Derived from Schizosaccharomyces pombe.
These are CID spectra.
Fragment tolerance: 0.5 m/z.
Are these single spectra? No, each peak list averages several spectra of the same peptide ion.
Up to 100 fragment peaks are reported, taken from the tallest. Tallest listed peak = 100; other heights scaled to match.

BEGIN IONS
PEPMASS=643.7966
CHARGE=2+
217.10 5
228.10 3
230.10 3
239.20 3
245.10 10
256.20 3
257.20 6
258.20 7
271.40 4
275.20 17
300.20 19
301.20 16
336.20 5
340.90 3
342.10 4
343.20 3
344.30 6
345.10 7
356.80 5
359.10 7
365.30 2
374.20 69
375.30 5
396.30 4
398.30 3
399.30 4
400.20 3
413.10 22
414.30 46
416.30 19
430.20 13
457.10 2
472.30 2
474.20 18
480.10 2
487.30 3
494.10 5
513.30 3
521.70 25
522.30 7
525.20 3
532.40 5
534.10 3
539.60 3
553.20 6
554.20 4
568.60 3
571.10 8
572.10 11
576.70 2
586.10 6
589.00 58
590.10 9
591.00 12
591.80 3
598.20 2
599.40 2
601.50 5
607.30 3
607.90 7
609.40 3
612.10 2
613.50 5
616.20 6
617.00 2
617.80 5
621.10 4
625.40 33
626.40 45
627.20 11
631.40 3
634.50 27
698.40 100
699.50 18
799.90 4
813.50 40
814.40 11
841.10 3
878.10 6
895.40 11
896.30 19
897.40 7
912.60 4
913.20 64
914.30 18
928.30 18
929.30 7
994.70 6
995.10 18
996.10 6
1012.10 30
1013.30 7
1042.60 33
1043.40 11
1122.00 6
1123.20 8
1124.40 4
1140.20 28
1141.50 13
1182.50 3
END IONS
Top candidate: DENDDPNIVQK
Probability: 0.99
Modified residues: none
Elemental formula: C52H83N15O23
Explained intensity: 54%
From protein: DSC E3 ubiquitin ligase complex subunit 3 (dsc3, Q9HE10)
Organism: Schizosaccharomyces pombe
Order not fixed by the main ion series: D1-E2, P6-N7
Fragment annotation:
217.10 a2
245.10 b2
257.20 y2-H2O
258.20 y2-NH3
275.20 y2
342.10 b3-NH3
359.10 b3
374.20 y3
375.30 y3 iso1
457.10 b4-NH3
474.20 b4
487.30 y4
521.70 y9(2+)
571.10 b5-H2O
572.10 b5-NH3
589.00 b5
590.10 b5 iso1
698.40 y6
699.50 y6 iso1
813.50 y7
814.40 y7 iso1
895.40 b8-H2O
896.30 b8-NH3
897.40 b8-NH3 iso1
913.20 b8
914.30 b8 iso1
928.30 y8
929.30 y8 iso1
1042.60 y9
1043.40 y9 iso1
1140.20 b10